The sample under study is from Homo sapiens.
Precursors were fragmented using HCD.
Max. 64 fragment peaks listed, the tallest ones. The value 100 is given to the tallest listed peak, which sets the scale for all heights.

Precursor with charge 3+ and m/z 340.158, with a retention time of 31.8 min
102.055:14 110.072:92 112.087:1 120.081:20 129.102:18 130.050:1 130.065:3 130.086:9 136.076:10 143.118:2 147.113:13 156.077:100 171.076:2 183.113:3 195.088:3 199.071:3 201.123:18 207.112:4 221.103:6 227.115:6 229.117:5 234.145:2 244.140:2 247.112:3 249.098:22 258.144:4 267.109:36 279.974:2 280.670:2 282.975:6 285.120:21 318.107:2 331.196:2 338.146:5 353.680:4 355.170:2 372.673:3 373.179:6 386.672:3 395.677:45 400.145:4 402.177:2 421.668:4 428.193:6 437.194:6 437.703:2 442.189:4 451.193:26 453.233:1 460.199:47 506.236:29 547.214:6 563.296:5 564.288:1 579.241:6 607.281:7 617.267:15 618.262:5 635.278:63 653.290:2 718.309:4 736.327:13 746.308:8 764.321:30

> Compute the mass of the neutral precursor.
Taking the proton mass 1.00728 off the m/z and then multiplying by 3 gives 1017.452 Da.

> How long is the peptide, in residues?
It contains 8 residues.

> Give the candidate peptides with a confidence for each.
VESRFDEH
ID confidence: very strong, 99%

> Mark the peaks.
156.077 y1, 285.120 y2, 400.145 y3, 547.214 y4, 395.677 y6 2+, 460.199 y7 2+, 229.117 b2, 267.109 y2-H2O, 386.672 y6-H2O 2+, 451.193 y7-H2O 2+, 201.123 a2, 244.140 int. SR, 506.236 int. SRFD, 102.055 imm. E, 110.072 imm. H, 112.087 imm. R-NH3, 120.081 imm. F